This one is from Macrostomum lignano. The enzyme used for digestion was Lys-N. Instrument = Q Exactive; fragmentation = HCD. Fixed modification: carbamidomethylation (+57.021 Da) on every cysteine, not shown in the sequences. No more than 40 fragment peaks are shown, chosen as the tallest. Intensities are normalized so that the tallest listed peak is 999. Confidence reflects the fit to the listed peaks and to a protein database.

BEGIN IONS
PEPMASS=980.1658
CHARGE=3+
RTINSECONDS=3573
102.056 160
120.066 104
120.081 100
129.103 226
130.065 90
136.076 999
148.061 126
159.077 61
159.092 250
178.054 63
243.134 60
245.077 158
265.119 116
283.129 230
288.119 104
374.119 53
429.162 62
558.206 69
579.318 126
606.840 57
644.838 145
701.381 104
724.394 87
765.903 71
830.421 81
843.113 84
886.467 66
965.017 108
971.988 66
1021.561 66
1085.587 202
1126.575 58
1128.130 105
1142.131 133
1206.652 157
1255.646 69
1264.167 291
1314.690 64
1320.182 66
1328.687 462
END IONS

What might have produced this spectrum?
- KLSNRTGELSAMLEELRLQLEDEYT	high, 99%

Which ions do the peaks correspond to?
102.06 y1-H2O
120.07 y1
136.08 Imm-Y
159.08 internal TG
243.13 internal EL
245.08 internal ED
265.12 y2-H2O
283.13 y2
288.12 internal TGE
374.12 internal EDE
579.32 b11^2
644.84 b12^2
701.38 b13^2
765.90 b14^2
830.42 b15^2
965.02 b17^2
1021.56 b18^2
1085.59 b19^2
1142.13 b20^2
1206.65 b21^2
1255.65 b22-NH3^2
1264.17 b22^2
1320.18 b23-NH3^2
1328.69 b23^2